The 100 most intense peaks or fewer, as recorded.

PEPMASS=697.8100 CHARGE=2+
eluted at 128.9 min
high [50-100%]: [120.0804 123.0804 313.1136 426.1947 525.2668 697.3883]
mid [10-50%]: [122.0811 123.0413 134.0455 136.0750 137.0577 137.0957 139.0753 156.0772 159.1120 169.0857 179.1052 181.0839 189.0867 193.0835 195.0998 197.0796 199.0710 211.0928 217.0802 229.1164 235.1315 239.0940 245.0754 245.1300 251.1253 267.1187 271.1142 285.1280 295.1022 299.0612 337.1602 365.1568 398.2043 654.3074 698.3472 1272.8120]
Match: (pyro)-QSNLVEMIFSED
Match probability: 0.99
Not ruled out: none
Molecular formula: C60H91N13O23S
Precursor error: -1.2 ppm
Bond coverage: 6 of 11
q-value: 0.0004
Protein match: Thioredoxin domain-containing protein 17 (Txndc17, B0K010)
Organism: Rattus norvegicus
Measured neutral mass: 1393.605 Da
Matched peaks:
- 313.1136: b3
- 120.0804: imm(F)
- 426.1947: b4
- 525.2668: b5
- 245.0754: y2-H2O
- 654.3074: b6
- 398.2043: a4
- 295.1022: b3-H2O
- 134.0455: y1
- 199.0710: b2

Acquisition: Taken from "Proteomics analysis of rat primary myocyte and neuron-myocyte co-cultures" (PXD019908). Sample from Rattus norvegicus. Recorded for this sample: material: neonatal cardiomyocyte and sympathetic neuron co-culture cells; treatment: co-culture with sympathetic stellate neurons. Protease: trypsin. Spectrometer: Q Exactive.